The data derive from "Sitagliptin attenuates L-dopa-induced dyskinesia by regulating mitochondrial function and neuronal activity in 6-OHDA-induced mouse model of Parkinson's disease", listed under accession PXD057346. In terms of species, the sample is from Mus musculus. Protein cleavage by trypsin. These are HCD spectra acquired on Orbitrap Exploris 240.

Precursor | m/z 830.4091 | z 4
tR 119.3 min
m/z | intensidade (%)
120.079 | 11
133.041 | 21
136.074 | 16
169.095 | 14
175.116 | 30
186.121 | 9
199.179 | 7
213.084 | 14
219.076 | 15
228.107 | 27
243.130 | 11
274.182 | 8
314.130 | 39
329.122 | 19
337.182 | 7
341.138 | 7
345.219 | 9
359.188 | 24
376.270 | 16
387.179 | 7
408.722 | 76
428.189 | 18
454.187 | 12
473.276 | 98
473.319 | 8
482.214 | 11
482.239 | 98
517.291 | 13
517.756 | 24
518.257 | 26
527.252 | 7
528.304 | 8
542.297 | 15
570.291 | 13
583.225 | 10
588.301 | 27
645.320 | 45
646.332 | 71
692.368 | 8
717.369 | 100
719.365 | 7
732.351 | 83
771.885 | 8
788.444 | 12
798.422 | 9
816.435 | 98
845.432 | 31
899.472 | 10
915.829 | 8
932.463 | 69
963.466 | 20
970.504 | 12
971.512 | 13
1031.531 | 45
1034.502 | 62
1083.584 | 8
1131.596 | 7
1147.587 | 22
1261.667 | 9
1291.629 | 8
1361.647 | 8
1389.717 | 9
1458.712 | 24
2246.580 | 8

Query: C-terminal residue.
R, that is, arginine.

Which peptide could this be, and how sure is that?
#1 (tmt)-MGVEAVM(ox)ALLEGTPDTPAC(cam)VVSLSGN(deam)QAVR [98%]

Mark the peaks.
m/z 175.116: y1
m/z 274.182: y2
m/z 345.219: y3
m/z 473.276: y4
m/z 588.301: y5
m/z 645.320: y6
m/z 732.351: y7
m/z 845.432: y8
m/z 932.463: y9
m/z 1031.531: y10
m/z 1458.712: y14
m/z 517.291: b3
m/z 646.332: b4
m/z 717.369: b5
m/z 816.435: b6
m/z 963.466: b7
m/z 1034.502: b8
m/z 1147.587: b9
m/z 1389.717: b11
m/z 798.422: b6-H2O
m/z 899.472: b7-CH4SO
m/z 970.504: b8-CH4SO
m/z 1083.584: b9-CH4SO
m/z 788.444: a6
m/z 169.095: int PA
m/z 213.084: int PD
m/z 219.076: int M(ox)A
m/z 243.130: int LE
m/z 314.130: int TPD
m/z 329.122: int PAC(cam)
m/z 428.189: int PAC(cam)V
m/z 482.214: int PDTPA
m/z 527.252: int PAC(cam)VV
m/z 133.041: imm. C(cam)
m/z 971.512: b8-CH4SO 13C

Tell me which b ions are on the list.
b3, b4, b5, b6, b7, b8, b9 and b11.

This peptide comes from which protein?
ATP-dependent 6-phosphofructokinase, muscle type (Pfkm, P47857), residues 316 to 345.

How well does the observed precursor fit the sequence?
Error -13.1 ppm vs. calculated m/z 830.4200.